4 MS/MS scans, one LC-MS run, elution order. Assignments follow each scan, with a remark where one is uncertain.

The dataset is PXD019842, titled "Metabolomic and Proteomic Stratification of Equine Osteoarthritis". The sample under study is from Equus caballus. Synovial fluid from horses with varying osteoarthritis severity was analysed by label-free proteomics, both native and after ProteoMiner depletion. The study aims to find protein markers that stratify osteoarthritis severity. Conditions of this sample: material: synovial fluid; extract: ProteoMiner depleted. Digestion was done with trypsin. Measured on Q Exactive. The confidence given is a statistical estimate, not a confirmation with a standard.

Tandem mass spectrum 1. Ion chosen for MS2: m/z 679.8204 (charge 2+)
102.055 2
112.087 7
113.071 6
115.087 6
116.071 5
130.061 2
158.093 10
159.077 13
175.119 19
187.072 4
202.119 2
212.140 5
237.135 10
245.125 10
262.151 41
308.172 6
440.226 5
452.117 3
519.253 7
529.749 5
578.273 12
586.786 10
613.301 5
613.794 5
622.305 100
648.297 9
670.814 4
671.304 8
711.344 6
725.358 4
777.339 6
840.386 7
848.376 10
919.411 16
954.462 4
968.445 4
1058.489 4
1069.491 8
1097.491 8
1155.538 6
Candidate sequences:
* DAPRAAEEQESR - near certain
Peak assignments: 622.305 = y11^2+, 262.151 = y2, 175.119 = y1, 919.411 = y8, 159.077 = a2, 578.273 = y10-NH3^2+, 586.786 = y10^2+, 158.093 = y1-NH3, 848.376 = y7, 245.125 = y2-NH3, 648.297 = y5, 1097.491 = b10, 1069.491 = a10, 671.304 = prec-NH3^2+, 519.253 = y4, 112.087 = Imm-R-NH3, 840.386 = b8, 777.339 = y6, 1155.538 = y10-NH3, 711.344 = b7, 440.226 = b4, 529.749 = y9-NH3^2+, 613.794 = y11-NH3^2+, 613.301 = y11-H2O^2+, 968.445 = b9, 187.072 = b2, 670.814 = prec-H2O^2+, 1058.489 = y9-NH3, 102.055 = Imm-E

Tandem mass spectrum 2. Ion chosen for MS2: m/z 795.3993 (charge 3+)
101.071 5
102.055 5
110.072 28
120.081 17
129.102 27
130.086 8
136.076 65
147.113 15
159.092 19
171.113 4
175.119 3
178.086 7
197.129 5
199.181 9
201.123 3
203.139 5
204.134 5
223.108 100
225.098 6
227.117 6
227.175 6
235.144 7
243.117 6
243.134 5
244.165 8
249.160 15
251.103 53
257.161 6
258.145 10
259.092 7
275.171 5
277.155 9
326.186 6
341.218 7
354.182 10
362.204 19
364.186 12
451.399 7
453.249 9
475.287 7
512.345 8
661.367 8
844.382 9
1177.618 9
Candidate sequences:
* SYIYVEDSHITNSLTWLSQK - very likely
Peak assignments: 223.108 = a2, 136.076 = Imm-Y, 251.103 = b2, 110.072 = Imm-H, 129.102 = y1-H2O, 362.204 = y3, 159.092 = Imm-W, 249.160 = internal YI-CO, 147.113 = y1, 364.186 = b3, 258.145 = y2-NH3, 277.155 = internal YI, 1177.618 = y10, 130.086 = y1-NH3, 661.367 = y5, 475.287 = y4, 225.098 = internal SH, 257.161 = y2-H2O, 101.071 = Imm-Q, 275.171 = y2, 102.055 = Imm-E, 201.123 = internal SL

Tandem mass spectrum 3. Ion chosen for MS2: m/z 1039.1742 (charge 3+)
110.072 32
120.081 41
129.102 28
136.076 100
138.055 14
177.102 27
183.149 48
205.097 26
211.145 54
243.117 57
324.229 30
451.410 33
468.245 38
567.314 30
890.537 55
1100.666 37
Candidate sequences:
* GFAEQFM(ox)YEYSINYGQAPLPLLVGYTK - toss-up
Peak assignments: 136.076 = Imm-Y, 890.537 = y8, 211.145 = internal PL, 183.149 = internal PL-CO, 120.081 = Imm-F, 468.245 = y4, 1100.666 = y10, 324.229 = internal LPL, 567.314 = y5, 129.102 = y1-H2O, 177.102 = a2, 205.097 = b2

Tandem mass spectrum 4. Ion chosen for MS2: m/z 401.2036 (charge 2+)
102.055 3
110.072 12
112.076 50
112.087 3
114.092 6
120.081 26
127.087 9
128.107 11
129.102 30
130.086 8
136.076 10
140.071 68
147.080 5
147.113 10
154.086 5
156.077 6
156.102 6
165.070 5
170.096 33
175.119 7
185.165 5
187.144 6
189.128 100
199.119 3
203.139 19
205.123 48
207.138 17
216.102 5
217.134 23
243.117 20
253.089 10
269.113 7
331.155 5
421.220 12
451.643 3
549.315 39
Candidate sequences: none found